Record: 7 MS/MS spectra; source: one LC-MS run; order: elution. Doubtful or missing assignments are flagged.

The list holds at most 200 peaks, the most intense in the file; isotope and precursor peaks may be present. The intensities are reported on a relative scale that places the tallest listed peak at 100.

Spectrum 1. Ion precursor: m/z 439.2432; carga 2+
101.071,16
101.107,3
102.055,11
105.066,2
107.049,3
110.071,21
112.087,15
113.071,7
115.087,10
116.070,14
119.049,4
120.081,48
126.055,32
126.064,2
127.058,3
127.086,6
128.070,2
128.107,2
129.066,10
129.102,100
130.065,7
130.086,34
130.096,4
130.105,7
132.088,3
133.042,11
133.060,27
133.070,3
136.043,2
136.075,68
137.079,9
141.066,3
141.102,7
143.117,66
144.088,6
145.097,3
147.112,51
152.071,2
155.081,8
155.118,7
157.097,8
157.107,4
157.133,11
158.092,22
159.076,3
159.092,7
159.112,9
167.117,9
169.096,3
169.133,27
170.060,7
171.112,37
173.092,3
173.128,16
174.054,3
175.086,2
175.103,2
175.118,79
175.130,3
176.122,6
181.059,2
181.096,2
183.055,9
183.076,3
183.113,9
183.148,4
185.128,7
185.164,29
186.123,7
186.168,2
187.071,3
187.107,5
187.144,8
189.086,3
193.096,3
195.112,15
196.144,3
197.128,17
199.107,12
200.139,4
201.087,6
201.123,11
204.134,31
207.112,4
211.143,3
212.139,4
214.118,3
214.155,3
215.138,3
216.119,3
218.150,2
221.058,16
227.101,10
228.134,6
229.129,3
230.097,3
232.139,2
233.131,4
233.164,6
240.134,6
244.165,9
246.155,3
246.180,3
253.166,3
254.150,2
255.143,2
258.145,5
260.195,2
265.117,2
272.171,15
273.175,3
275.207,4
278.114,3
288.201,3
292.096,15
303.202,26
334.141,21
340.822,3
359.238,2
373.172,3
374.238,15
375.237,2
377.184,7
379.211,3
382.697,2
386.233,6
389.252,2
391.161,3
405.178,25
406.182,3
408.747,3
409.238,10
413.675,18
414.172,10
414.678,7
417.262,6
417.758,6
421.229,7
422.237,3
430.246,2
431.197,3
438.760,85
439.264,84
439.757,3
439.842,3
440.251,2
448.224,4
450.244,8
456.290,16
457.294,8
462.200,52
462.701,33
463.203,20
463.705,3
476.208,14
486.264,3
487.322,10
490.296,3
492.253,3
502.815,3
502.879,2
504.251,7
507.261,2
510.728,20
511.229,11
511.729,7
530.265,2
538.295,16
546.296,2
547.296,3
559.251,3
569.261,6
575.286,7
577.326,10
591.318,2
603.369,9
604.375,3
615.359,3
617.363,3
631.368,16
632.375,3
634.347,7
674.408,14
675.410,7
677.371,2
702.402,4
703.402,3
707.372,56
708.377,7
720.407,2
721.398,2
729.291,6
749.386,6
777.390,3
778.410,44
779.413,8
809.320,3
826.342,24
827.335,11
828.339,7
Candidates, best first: {"VAGM[Dioxidation]LAVGK": "90%"}
Annotated peaks: K immonium at 101.107 | y1-H2O at 129.102 | y1-NH3 at 130.086 | a2 at 143.117 | y1 at 147.112 | b2 at 171.112 | y2-H2O at 186.123 | y2-NH3 at 187.107 | a3 at 200.139 | y2 at 204.134 | b3 at 228.134 | y5 2+ at 244.165 | int AGM[Dioxidation] at 292.096 | y3 at 303.202 | int GM[Dioxidation]L at 334.141 | y4 at 374.238 | b4 at 391.161 | int AGM[Dioxidation]L at 405.178 | int AGM[Dioxidation]L isotope at 406.182 | y5 at 487.322 | b5 at 504.251 | b6 at 575.286 | y7 at 707.372 | y7 isotope at 708.377 | y8 at 778.410 | y8 isotope at 779.413

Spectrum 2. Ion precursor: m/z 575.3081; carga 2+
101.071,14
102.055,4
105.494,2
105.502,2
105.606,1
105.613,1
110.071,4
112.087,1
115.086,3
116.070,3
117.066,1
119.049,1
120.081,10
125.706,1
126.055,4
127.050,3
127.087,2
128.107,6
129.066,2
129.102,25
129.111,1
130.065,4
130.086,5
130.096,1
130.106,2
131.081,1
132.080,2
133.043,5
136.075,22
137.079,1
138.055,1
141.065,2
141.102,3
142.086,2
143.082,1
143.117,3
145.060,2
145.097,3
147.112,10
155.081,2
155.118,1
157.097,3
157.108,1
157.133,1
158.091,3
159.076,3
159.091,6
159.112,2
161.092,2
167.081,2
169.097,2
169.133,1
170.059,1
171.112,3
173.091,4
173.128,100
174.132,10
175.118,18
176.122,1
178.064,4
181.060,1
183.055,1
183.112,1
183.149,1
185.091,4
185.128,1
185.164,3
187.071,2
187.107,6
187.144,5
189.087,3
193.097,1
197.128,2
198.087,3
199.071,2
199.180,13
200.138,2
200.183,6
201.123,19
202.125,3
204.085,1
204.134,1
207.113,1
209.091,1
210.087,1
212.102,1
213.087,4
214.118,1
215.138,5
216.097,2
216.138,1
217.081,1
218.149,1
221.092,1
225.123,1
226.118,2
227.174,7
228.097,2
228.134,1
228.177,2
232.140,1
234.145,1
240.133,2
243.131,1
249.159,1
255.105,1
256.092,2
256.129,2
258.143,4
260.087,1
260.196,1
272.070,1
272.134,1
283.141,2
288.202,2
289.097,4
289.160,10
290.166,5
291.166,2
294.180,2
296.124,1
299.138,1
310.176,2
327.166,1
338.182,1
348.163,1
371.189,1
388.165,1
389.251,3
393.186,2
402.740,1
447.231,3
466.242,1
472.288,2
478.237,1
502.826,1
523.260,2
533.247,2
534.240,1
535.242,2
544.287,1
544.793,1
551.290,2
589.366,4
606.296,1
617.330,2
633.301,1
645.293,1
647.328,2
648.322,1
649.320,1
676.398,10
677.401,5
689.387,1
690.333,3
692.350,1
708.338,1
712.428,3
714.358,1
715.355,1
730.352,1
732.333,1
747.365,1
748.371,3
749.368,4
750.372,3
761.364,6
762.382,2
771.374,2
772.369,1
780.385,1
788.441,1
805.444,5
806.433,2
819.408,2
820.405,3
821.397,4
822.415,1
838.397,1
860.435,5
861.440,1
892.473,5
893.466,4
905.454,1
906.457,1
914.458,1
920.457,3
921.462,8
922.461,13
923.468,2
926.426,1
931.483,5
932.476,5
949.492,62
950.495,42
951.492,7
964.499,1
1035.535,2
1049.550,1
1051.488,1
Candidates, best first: {"TVGSESSLTLR": "99%"}
Annotated peaks: E immonium at 102.055 | R-NH3 immonium at 112.087 | int GS-CO at 117.066 | int GS-H2O at 127.050 | int VG-CO at 129.102 | R immonium at 129.111 | int GS at 145.060 | int VG at 157.097 | y1-H2O at 157.108 | y1-NH3 at 158.091 | a2 at 173.128 | a2 isotope at 174.132 | y1 at 175.118 | y1 isotope at 176.122 | b2-H2O at 183.112 | int LT-CO at 187.144 | int SE-CO at 189.087 | int LT-H2O at 197.128 | int SE-H2O at 199.071 | b2 at 201.123 | b2 isotope at 202.125 | int LT at 215.138 | int SE at 217.081 | b3-H2O at 240.133 | b3 at 258.143 | y2 at 288.202 | b4-H2O at 327.166 | y3 at 389.251 | y9-H2O 2+ at 466.242 | y5 at 589.366 | y6 at 676.398 | y6 isotope at 677.401 | b8 at 761.364 | y7 at 805.444 | y8 at 892.473 | y9-H2O at 931.483 | y9-NH3 at 932.476 | y9 at 949.492 | y9 isotope at 950.495 | y9 2nd isotope at 951.492

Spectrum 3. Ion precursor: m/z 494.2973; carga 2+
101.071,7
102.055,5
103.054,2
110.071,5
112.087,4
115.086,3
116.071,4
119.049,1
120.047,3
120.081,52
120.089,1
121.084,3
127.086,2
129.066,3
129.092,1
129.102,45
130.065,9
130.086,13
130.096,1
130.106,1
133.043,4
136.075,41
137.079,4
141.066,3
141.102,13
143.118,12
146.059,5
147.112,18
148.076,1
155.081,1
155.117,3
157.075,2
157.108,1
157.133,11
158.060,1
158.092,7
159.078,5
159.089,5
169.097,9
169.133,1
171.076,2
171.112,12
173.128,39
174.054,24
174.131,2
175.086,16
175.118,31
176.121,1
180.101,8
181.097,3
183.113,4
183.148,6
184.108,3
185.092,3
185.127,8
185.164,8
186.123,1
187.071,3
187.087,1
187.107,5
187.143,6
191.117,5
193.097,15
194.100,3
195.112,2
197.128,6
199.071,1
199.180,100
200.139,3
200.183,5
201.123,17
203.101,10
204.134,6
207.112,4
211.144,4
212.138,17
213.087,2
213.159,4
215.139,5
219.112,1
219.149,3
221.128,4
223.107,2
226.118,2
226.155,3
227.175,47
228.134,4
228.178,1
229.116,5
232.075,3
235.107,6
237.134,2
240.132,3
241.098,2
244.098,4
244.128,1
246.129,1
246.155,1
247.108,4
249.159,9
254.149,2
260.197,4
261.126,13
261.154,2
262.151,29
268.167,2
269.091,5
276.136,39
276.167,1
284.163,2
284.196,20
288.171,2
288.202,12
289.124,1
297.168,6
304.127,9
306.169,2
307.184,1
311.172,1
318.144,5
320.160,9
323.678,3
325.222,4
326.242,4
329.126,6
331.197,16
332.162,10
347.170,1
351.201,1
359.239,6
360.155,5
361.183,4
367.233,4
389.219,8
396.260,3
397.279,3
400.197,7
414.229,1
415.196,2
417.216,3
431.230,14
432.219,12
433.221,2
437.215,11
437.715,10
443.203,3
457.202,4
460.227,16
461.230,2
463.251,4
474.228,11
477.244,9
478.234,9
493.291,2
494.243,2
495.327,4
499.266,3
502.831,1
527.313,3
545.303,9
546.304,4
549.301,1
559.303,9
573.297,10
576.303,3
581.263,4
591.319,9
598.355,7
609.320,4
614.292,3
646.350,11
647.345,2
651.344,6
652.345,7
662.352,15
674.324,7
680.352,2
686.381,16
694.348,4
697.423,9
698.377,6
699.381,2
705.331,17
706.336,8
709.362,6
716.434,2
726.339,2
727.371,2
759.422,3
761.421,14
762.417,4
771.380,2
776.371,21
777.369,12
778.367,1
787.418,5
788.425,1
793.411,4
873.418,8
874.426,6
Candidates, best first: {"LIVALM[Oxidation]KPS": "85%"}
Annotated peaks: y2-H2O at 185.092 | a2 at 199.180 | a2 isotope at 200.183 | y2 at 203.101 | b2 at 227.175 | b2 isotope at 228.178 | int IVA at 284.196 | b3 at 326.242 | y3 at 331.197 | int ALM[Oxidation] at 332.162 | int LM[Oxidation]K at 389.219 | b4 at 397.279 | int VALM[Oxidation] at 431.230 | y4-H2O at 460.227 | y4-H2O isotope at 461.230 | y4 at 478.234 | y5 at 591.319 | y6-CH4SO at 598.355 | y6 at 662.352 | y7-CH4SO at 697.423 | y7 at 761.421

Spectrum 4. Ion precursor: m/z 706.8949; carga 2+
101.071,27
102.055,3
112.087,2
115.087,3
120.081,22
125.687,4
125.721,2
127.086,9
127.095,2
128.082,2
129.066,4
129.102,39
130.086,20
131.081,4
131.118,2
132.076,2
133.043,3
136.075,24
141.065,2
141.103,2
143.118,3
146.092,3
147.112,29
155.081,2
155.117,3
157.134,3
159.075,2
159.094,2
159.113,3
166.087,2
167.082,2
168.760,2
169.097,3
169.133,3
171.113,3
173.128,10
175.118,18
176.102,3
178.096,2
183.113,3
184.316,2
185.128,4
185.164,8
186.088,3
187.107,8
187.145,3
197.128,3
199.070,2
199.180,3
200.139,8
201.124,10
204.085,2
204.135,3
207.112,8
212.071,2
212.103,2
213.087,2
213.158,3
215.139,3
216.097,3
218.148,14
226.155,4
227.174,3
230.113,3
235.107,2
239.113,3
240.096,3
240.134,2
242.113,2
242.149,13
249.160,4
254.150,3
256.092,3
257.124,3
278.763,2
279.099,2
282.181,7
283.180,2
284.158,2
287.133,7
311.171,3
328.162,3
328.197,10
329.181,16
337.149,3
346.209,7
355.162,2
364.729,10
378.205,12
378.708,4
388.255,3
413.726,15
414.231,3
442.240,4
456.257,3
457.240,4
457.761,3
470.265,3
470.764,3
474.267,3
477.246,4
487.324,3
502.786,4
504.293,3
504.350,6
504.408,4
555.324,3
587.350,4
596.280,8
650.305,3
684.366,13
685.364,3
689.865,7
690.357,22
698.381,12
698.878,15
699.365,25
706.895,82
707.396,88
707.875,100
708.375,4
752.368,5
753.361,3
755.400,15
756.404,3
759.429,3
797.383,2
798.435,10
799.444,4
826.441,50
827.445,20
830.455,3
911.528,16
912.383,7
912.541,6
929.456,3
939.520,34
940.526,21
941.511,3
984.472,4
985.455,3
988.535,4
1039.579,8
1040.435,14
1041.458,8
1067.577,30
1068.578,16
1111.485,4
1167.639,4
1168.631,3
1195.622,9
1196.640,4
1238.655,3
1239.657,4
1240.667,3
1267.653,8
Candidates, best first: {"RVE[Carbamidomethyl]LEAALQQAK": "50%", "[Carbamidomethyl]-RVELEAALQQAK": "15%"}
The fragments leave the site open.
Annotated peaks (first sequence): Q immonium at 101.071 | E immonium at 102.055 | R-NH3 immonium at 112.087 | y1-H2O at 129.102 | y1-NH3 at 130.086 | y1 at 147.112 | y2-H2O at 200.139 | y2-NH3 at 201.124 | y2 at 218.148 | int QQA at 328.162 | y3-H2O at 328.197 | y3-NH3 at 329.181 | y3 at 346.209 | b6 2+ at 378.205 | b6 2+ isotope at 378.708 | b7 2+ at 413.726 | b7 2+ isotope at 414.231 | b3 at 442.240 | y4-H2O at 456.257 | y4-NH3 at 457.240 | b8 2+ at 470.265 | b8 2+ isotope at 470.764 | y4 at 474.267 | b4 at 555.324 | y5 at 587.350 | b5 at 684.366 | b5 isotope at 685.364 | parent-NH3 2+ at 698.381 | parent-NH3 2+ isotope at 698.878 | parent 2+ at 706.895 | parent 2+ isotope at 707.396 | b6 at 755.400 | b6 isotope at 756.404 | b7 at 826.441 | b7 isotope at 827.445 | a8 at 911.528 | b8 at 939.520 | b8 isotope at 940.526 | b9 at 1067.577 | b9 isotope at 1068.578 | y11-NH3 at 1239.657 | y11-NH3 isotope at 1240.667

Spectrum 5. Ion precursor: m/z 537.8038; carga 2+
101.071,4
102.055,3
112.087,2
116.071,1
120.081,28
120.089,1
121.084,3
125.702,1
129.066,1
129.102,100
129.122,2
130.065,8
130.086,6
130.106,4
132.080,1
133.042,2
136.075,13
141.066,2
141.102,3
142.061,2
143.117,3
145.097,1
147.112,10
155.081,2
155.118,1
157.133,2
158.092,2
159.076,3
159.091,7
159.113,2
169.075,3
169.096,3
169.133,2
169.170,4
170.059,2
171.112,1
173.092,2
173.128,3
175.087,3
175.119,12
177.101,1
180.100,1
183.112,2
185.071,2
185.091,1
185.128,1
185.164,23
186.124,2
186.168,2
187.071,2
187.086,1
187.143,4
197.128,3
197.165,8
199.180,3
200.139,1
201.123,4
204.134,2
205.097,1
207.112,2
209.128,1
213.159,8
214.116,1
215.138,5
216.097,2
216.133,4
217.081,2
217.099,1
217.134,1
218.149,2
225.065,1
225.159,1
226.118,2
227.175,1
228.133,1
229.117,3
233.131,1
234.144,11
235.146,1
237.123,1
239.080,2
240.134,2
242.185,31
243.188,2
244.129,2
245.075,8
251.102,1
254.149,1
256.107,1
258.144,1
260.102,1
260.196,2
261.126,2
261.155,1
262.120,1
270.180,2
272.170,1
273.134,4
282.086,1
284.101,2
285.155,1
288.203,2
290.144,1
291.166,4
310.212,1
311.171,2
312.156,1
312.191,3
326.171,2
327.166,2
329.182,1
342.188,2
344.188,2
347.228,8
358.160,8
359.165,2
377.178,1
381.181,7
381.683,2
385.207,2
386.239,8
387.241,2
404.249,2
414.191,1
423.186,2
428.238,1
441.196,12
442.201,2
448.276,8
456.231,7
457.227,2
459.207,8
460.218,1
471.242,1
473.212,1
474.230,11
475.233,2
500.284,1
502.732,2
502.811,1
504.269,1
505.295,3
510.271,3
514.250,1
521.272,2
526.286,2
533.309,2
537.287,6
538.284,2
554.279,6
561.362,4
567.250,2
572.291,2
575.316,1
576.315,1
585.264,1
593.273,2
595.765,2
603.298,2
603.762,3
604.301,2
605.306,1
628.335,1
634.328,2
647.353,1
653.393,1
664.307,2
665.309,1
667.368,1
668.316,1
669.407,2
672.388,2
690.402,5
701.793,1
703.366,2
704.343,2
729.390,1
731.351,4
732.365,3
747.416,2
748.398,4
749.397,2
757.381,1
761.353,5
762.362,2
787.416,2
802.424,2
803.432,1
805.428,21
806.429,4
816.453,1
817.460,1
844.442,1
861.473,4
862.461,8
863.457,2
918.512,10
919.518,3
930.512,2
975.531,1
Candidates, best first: no peptide assigned

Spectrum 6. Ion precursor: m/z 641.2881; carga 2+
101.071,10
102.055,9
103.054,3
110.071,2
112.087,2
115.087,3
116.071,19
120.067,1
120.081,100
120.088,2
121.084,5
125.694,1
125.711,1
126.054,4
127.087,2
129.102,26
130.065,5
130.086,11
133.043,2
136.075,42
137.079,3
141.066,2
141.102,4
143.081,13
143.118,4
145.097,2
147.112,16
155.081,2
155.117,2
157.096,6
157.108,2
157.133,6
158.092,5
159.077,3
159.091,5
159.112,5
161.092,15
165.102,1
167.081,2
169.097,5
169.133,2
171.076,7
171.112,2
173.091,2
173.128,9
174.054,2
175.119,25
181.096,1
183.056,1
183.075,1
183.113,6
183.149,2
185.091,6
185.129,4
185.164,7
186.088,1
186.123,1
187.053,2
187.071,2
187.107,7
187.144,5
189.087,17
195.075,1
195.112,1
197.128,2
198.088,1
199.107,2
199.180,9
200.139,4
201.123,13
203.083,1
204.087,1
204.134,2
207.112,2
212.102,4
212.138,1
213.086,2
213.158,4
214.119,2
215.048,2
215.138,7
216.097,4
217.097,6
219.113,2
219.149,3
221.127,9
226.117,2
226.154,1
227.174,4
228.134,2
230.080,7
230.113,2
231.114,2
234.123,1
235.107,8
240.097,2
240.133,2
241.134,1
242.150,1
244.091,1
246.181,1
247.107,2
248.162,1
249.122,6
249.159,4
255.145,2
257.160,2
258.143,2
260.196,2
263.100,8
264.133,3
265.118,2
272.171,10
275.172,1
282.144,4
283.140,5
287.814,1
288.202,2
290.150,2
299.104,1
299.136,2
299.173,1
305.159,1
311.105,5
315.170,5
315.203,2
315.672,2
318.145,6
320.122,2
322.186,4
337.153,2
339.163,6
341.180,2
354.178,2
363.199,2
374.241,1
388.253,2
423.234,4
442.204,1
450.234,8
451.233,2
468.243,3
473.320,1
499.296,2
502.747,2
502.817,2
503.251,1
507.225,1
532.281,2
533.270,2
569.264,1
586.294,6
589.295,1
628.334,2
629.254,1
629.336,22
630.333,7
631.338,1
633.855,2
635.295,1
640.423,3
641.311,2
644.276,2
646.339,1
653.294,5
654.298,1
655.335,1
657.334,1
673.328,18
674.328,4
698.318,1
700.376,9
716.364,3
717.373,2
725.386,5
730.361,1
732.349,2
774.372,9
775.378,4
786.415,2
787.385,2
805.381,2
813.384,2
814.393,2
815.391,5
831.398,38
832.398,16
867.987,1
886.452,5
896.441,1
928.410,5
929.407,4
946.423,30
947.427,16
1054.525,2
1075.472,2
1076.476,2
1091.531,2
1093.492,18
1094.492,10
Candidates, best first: {"STFDGTSYTFR": "99%"}
Annotated peaks: R-NH3 immonium at 112.087 | F immonium at 120.081 | F immonium isotope at 121.084 | Y immonium at 136.075 | Y immonium isotope at 137.079 | int GT-H2O at 141.066 | y1-H2O at 157.108 | y1-NH3 at 158.092 | int GT at 159.077 | a2 at 161.092 | b2-H2O at 171.076 | y1 at 175.119 | b2 at 189.087 | int TF-CO at 221.127 | int TF-H2O at 231.114 | int FD-CO at 235.107 | int YT-H2O at 247.107 | int TF at 249.122 | int FD at 263.100 | int YT at 265.118 | y2-NH3 at 305.159 | b3-H2O at 318.145 | int FDG at 320.122 | y2 at 322.186 | y3 at 423.234 | y4-NH3 at 569.264 | y4 at 586.294 | y5 at 673.328 | y5 isotope at 674.328 | y6 at 774.372 | y6 isotope at 775.378 | y7-H2O at 813.384 | y7 at 831.398 | y7 isotope at 832.398 | y8-H2O at 928.410 | y8-H2O isotope at 929.407 | y8 at 946.423 | y8 isotope at 947.427 | y9-H2O at 1075.472 | y9-H2O isotope at 1076.476 | y9 at 1093.492 | y9 isotope at 1094.492

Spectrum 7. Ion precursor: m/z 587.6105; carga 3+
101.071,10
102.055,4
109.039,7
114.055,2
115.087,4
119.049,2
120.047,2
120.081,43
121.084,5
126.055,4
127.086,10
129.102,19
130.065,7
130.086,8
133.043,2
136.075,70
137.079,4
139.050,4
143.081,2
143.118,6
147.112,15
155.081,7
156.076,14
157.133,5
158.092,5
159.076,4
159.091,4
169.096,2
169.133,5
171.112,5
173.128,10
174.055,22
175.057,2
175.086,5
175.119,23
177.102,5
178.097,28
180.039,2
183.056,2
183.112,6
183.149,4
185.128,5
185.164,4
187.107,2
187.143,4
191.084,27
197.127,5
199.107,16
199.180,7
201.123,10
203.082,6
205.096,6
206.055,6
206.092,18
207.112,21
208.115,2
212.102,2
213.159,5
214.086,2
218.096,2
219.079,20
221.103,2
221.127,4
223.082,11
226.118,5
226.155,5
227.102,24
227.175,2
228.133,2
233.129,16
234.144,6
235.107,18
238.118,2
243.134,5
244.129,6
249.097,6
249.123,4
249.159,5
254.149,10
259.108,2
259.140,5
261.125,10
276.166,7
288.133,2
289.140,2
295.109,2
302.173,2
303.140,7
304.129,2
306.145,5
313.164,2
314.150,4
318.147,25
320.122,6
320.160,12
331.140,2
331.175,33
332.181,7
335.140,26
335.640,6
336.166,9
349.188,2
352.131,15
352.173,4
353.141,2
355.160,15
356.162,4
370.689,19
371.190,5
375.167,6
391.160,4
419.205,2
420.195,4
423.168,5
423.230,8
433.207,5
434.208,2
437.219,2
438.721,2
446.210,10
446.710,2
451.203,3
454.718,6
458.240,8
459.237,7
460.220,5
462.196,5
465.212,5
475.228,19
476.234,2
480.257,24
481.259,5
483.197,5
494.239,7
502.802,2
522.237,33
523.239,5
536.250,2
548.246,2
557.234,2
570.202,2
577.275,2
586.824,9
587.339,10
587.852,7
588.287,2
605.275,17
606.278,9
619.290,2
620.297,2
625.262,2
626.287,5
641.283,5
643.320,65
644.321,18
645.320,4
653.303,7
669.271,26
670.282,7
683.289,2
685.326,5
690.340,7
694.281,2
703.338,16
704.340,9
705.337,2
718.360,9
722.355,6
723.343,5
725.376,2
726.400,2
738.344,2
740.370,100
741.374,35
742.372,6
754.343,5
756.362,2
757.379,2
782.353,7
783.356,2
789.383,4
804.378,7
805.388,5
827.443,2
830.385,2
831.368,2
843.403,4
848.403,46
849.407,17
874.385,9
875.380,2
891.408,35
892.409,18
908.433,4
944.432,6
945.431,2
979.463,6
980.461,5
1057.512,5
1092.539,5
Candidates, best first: {"QSTDRPTDRESAGDPK isolated at M+1": "30%"}
Annotated peaks: a1 at 101.071 | E immonium at 102.055 | y1-H2O at 129.102 | y1-NH3 at 130.086 | y1 at 147.112 | y2-H2O at 226.155 | y5 2+ at 244.129 | y7 2+ at 352.173 | b8 2+ at 451.203 | b6 at 685.326 | y7 at 703.338 | y7 isotope at 704.340 | y13 2+ at 722.355 | b9 at 1057.512

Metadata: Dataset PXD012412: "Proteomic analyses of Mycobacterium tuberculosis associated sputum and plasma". Organisms in this study: Mycobacterium tuberculosis and Homo sapiens. The protease here was trypsin. Instrument used: Q Exactive. Fragmentation used: HCD.